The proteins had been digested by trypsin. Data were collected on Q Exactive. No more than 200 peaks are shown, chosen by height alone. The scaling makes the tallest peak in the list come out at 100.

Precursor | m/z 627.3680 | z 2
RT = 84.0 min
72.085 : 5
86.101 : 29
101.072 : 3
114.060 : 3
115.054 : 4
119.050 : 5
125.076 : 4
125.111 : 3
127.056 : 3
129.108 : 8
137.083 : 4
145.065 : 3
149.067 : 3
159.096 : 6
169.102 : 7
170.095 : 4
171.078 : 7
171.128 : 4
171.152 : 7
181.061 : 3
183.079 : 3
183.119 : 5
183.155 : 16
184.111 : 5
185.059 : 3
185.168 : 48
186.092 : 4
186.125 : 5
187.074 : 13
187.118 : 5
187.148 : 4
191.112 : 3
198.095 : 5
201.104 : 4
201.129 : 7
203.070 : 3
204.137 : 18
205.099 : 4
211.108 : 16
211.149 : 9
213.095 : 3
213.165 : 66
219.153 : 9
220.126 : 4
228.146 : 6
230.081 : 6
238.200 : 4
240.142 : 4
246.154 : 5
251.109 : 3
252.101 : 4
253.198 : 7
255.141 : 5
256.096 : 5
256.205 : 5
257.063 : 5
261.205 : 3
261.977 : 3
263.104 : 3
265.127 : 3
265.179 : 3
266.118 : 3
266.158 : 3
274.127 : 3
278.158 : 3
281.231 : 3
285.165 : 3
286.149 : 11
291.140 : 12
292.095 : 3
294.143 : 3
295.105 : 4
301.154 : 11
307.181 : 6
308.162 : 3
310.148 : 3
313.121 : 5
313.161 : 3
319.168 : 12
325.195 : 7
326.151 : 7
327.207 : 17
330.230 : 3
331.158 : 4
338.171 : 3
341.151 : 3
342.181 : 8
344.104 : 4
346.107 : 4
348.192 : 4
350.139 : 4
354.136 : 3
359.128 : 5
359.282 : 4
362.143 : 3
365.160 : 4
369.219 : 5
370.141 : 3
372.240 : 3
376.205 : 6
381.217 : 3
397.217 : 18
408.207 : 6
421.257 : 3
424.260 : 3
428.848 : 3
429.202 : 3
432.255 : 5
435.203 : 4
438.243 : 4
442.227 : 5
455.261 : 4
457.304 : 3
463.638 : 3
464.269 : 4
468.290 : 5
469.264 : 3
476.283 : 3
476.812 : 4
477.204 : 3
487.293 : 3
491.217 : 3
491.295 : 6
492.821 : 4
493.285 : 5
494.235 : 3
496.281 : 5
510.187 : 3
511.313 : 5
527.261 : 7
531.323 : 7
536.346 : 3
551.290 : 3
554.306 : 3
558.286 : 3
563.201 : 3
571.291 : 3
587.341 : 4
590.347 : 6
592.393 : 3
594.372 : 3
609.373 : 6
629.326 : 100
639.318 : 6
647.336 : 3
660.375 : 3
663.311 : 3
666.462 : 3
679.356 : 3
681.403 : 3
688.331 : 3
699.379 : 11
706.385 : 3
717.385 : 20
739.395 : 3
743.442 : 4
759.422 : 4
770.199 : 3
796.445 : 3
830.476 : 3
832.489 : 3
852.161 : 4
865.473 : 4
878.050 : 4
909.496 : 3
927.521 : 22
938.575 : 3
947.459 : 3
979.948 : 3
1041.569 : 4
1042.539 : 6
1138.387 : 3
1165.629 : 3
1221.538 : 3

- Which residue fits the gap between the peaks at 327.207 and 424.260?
  They sit 97.053 apart, and that matches proline (P) (residue mass 97.053).

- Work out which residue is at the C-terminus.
  That is lysine (K).

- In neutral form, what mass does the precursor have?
  1252.721 Da, calculated as (m/z − 1.00728) × 2.

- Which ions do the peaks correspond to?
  {"204.14": "y_2 +GK", "319.17": "y_3 +D", "432.26": "y_4 +I", "531.32": "y_5 +V", "660.38": "y_6 +E", "717.39": "y_7 +G", "830.48": "y_8 +L", "927.52": "y_9 +P", "464.27": "y_9^2+", "1041.57": "y_10 +N", "213.17": "b_2 +VL", "327.21": "b_3 +N", "424.26": "b_4 +P", "594.37": "b_6 +LG", "186.13": "y_2-H2O", "301.15": "y_3-H2O", "699.38": "y_7-H2O", "909.50": "y_9-H2O", "455.26": "y_9-H2O^2+", "706.39": "b_7-NH3", "185.17": "a_2", "286.15": "internal GEV", "325.20": "internal LNP", "397.22": "internal PLGE", "496.28": "internal PLGEV", "609.37": "internal PLGEVI", "86.10": "imm(L/I)"}

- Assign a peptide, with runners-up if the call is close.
  VLNPLGEVIDGK
Conf.: confident, 99%